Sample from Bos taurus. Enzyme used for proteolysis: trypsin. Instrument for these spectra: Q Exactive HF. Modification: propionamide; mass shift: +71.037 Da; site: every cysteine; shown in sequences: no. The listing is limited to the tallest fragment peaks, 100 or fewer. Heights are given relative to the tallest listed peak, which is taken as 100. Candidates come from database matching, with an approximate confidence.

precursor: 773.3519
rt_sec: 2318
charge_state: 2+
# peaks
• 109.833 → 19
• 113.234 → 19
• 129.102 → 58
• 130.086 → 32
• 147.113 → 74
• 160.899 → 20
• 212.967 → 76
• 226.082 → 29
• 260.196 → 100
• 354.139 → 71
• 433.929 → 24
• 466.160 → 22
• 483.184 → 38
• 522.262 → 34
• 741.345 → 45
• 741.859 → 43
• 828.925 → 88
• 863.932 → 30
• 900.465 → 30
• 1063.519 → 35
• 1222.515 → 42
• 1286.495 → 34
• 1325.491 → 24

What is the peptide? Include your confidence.
(pyro)-QNQEYQHLM(ox)DIK (prob. 99%)

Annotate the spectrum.
- y(1)-H2O, 129.102
- y(1)-NH3, 130.086
- y(1), 147.113
- b(2), 226.082
- y(2), 260.196
- b(3), 354.139
- b(4)-NH3, 466.160
- b(4), 483.184
- y(4), 522.262
- y(7), 900.465
- y(8), 1063.519
- b(10)-CH4SO, 1222.515
- b(10), 1286.495

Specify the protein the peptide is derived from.
Keratin, type I cytoskeletal 19 (KRT19, P08728), residues 358 to 369.

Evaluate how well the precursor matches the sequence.
Calculated m/z: 773.3537; error: -2.4 ppm.

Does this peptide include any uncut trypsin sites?
The peptide contains none.

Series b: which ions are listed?
b2, b3, b4 and b10.